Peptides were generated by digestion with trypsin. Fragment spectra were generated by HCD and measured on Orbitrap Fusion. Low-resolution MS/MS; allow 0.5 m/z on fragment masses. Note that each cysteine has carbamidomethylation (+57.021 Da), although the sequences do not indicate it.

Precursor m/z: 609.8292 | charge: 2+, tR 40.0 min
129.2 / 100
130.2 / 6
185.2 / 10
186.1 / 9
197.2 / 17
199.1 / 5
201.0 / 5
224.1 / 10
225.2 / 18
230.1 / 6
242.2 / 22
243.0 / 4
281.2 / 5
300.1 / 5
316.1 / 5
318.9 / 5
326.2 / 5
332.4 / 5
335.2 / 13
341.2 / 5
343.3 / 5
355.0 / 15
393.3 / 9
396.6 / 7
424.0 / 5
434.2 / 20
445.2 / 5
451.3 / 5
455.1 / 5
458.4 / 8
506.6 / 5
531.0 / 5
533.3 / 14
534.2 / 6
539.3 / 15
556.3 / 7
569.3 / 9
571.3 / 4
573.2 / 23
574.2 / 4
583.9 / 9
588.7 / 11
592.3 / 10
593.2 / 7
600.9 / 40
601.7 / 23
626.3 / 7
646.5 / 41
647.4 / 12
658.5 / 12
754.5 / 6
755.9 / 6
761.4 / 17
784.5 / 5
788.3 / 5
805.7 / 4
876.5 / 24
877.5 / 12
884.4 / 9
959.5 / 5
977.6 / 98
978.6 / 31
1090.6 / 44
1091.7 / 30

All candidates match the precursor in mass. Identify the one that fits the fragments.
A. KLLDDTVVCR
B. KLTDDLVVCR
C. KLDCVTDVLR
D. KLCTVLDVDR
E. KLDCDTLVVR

B, sequence KLTDDLVVCR.

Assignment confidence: confident, 99%
Peak identities: 224.1 = b2-H2O, 225.2 = b2-NH3, 242.2 = b2, 326.2 = b3-NH3, 335.2 = y2, 343.3 = b3, 393.3 = b7 2+, 434.2 = y3, 458.4 = b4, 533.3 = y4, 534.2 = y4 isotope, 556.3 = b5-NH3, 573.2 = b5, 574.2 = b5 isotope, 600.9 = precursor-H2O 2+, 646.5 = y5, 647.4 = y5 isotope, 761.4 = y6, 876.5 = y7, 877.5 = y7 isotope, 884.4 = b8, 959.5 = y8-H2O, 977.6 = y8, 978.6 = y8 isotope, 1090.6 = y9, 1091.7 = y9 isotope